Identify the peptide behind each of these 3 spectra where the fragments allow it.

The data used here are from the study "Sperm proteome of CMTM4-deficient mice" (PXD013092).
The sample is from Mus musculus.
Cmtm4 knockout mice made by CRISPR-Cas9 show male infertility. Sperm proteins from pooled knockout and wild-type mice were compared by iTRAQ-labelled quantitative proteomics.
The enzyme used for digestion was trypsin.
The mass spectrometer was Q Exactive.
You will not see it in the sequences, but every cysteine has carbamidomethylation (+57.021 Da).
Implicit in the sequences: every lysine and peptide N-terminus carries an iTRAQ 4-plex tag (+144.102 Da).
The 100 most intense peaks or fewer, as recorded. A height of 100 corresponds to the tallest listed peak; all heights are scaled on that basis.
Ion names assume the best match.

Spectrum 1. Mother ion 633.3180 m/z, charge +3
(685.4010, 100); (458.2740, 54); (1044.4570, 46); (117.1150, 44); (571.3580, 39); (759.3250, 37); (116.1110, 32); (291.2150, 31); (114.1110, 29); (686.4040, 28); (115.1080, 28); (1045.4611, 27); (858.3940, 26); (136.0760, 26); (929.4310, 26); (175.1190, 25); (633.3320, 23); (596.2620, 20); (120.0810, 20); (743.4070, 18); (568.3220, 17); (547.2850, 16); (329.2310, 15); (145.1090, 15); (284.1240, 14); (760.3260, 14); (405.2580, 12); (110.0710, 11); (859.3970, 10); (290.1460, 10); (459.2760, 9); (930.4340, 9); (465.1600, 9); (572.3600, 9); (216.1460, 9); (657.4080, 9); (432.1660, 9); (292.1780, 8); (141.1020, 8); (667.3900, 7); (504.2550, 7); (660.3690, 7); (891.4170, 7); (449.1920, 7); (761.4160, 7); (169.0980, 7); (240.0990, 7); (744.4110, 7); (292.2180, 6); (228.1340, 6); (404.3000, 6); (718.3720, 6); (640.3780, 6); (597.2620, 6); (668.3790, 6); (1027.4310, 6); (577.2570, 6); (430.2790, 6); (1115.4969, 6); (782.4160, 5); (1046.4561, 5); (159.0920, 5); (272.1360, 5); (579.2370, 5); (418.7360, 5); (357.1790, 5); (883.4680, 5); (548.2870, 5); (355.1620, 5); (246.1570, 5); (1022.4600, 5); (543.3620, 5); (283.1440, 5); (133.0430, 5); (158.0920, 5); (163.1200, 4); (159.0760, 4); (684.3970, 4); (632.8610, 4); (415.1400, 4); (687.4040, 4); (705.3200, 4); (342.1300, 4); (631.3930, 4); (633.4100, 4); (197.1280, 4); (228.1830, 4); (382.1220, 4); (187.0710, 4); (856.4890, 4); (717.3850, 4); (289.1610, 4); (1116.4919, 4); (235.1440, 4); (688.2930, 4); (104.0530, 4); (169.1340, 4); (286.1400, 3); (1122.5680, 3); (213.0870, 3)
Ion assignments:
* 175.1190 = y1 +R
* 290.1460 = y2 +D
* 577.2570 = y5 +TAD
* 705.3200 = y6 +Q
* 891.4170 = y8 +SV
* 1022.4600 = y9 +M
* 246.1570 = b1 +T
* 547.2850 = b4 +VSD
* 660.3690 = b5 +L
* 761.4160 = b6 +T
* 158.0920 = y1-NH3
* 272.1360 = y2-H2O
* 688.2930 = y6-NH3
* 743.4070 = b6-H2O
* 856.4890 = b7-H2O
* 104.0530 = immonium M
* 145.1090 = intact tag
* 114.1110 = reporter ion
* 115.1080 = reporter ion
* 116.1110 = reporter ion
* 117.1150 = reporter ion
* 548.2870 = b4 isotope
* 744.4110 = b6-H2O isotope
Likeliest peptide: TVSDLTLMSVQTADDR with an M+2 precursor (high, 90%)
Mods: only the fixed ones
Chemical formula: C75[13C]3H134N21[15N]O30S
Monoisotopic mass: 1894.9428 Da
Backbone bonds with an ion: 10 of 15
Protein's organism: Mus musculus
Neutral mass: 1896.932 Da (M+2 peak)
Stretches of unproven order: V2-D4, S9-V10, T12-D14

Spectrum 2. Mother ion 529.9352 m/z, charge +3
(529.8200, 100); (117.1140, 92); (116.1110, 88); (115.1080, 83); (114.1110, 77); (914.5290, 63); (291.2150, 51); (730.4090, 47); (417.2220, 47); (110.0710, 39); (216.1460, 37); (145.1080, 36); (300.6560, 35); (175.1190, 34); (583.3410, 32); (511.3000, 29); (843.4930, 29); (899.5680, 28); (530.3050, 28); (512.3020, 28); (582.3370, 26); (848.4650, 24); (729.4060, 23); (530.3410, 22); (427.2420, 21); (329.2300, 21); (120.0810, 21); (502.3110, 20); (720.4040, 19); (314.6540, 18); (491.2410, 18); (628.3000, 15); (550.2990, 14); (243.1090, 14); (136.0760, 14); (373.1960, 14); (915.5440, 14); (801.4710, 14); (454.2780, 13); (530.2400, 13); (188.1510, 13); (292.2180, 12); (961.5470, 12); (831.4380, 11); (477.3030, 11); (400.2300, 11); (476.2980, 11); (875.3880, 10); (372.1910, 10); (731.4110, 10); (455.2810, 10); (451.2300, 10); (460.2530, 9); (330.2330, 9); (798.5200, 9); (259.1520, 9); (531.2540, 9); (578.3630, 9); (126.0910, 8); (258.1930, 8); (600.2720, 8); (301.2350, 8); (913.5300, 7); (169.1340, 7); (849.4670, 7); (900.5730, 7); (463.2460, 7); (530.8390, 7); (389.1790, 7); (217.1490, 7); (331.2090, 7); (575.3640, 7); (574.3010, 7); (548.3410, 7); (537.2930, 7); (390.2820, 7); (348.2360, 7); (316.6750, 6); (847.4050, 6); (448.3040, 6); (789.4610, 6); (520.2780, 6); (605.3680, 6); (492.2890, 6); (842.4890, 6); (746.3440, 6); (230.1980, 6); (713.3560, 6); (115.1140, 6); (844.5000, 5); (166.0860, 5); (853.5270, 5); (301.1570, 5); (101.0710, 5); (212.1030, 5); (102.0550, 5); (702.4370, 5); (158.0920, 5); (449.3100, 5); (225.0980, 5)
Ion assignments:
* 243.1090 = y2 +HS
* 427.2420 = b3 +GPQ
* 847.4050 = b7
* 225.0980 = y2-H2O
* 101.0710 = immonium Q
* 102.0550 = immonium E
* 110.0710 = immonium H
* 120.0810 = immonium F
* 145.1080 = intact tag
* 114.1110 = reporter ion
* 115.1080 = reporter ion
* 115.1140 = reporter ion
* 116.1110 = reporter ion
* 117.1140 = reporter ion
Likeliest peptide: GPQFGSEVELRHS with an M+1 precursor (low, 55%)
Neutral mass: 1586.784 Da (M+1 peak)

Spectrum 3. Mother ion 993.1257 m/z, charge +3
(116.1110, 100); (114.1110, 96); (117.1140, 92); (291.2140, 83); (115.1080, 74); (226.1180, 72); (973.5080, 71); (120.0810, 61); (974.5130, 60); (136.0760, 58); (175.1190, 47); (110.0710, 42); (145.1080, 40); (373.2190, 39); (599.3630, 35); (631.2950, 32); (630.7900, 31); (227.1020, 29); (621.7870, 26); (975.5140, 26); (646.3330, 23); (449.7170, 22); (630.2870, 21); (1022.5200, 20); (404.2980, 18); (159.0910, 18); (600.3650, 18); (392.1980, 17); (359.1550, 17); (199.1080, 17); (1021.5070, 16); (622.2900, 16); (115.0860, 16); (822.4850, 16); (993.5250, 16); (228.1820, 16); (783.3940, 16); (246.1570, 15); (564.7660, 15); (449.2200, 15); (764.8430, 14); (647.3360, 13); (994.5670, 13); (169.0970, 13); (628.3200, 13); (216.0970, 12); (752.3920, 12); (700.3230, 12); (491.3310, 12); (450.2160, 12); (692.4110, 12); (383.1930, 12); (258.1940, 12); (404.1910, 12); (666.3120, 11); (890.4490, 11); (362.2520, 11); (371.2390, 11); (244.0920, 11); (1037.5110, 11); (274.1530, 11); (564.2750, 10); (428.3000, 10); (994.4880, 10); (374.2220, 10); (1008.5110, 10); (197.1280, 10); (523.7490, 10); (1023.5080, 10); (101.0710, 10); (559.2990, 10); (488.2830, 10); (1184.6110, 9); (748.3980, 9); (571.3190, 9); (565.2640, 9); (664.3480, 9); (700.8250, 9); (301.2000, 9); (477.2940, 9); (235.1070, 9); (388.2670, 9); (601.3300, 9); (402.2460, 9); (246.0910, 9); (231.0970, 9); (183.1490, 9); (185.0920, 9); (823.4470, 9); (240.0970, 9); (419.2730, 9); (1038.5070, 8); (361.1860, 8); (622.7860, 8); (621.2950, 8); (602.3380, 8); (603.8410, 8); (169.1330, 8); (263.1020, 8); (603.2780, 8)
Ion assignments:
* 175.1190 = y1 +R
* 1021.5070 = y8
* 258.1940 = b1 +L
* 373.2190 = b2 +D
* 559.2990 = b3 +W
* 646.3330 = b4 +S
* 783.3940 = b5 +H
* 392.1980 = b5^2
* 449.2200 = b6^2 +N
* 630.7900 = b9^2 +FTN[Deamidated]
* 628.3200 = b4-H2O
* 383.1930 = b5-H2O^2
* 564.2750 = b8-H2O^2
* 564.7660 = b8-NH3^2
* 621.7870 = b9-H2O^2
* 603.2780 = internal PQFTE
* 101.0710 = immonium Q
* 110.0710 = immonium H
* 120.0810 = immonium F
* 136.0760 = immonium Y
* 159.0910 = immonium W
* 145.1080 = intact tag
* 114.1110 = reporter ion
* 115.1080 = reporter ion
* 116.1110 = reporter ion
* 117.1140 = reporter ion
* 374.2220 = b2 isotope
* 565.2640 = b8-NH3^2 isotope
* 622.2900 = b9-H2O^2 isotope
* 622.7860 = b9-H2O^2 2nd isotope
* 631.2950 = b9^2 isotope
* 647.3360 = b4 isotope
Likeliest peptide: LDWSHNFTN[Deamidated]M[Oxidation]LGYTDPQFTELMR (moderate, 65%) or LDWSHN[Deamidated]FTNM[Oxidation]LGYTDPQFTELMR (very low, 15%)
The fragments leave the site open.
Neutral mass: 2976.355 Da